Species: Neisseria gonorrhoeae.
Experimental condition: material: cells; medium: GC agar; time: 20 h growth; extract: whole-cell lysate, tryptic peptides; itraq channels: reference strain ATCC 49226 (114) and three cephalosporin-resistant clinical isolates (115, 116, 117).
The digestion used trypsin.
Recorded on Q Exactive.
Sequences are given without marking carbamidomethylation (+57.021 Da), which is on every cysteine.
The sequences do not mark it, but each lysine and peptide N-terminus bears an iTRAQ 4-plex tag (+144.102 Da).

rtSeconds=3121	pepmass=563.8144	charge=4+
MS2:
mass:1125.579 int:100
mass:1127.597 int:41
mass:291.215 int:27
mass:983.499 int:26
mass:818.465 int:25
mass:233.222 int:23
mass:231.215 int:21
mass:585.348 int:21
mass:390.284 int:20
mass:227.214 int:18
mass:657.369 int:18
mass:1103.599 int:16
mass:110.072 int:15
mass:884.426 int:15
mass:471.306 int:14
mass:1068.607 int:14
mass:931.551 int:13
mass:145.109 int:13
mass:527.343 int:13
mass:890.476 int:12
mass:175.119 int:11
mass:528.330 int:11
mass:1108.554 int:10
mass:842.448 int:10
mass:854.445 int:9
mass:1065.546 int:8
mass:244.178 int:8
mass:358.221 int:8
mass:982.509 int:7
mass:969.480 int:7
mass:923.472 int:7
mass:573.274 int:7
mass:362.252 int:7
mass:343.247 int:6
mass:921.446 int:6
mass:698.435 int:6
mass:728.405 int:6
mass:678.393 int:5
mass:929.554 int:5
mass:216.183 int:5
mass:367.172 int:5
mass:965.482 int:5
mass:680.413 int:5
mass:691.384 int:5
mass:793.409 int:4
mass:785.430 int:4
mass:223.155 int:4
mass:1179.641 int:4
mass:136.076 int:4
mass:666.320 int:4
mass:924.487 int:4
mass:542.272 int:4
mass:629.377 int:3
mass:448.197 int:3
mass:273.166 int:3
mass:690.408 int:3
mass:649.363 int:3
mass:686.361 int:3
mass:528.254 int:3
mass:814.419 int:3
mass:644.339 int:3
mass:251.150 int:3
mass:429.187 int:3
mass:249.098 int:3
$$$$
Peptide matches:
* VVQGEAGGITQHIGAYHVK (almost certain)
Modified residues: only the fixed ones; Theoretical neutral mass: 2251.2317 Da; Mass error: -1.4 ppm; Matched intensity: 38%; Backbone bonds with an ion: 16 of 18; Precursor neutral mass: 2251.228 Da; Residues whose order the peaks leave open: T10-Q11, G14-A15
Annotated peaks: 110.072 = imm(H), 136.076 = imm(Y), 145.109 = tag ion, 216.183 = a1+, 244.178 = b1+, 291.215 = y1+, 343.247 = b2+, 367.172 = internal-TQH, 390.284 = y2+, 429.187 = internal-GAYH, 471.306 = b3+, 527.343 = y3+, 528.330 = b4+, 629.377 = a5+, 649.363 = y10++, 657.369 = b5+, 690.408 = y4+, 728.405 = b6+, 785.430 = b7+, 818.465 = y6+, 842.448 = b8+, 854.445 = b16-H2O++, 923.472 = b17-NH3++, 931.551 = y7+, 1068.607 = y8+, 1179.641 = y9-NH3+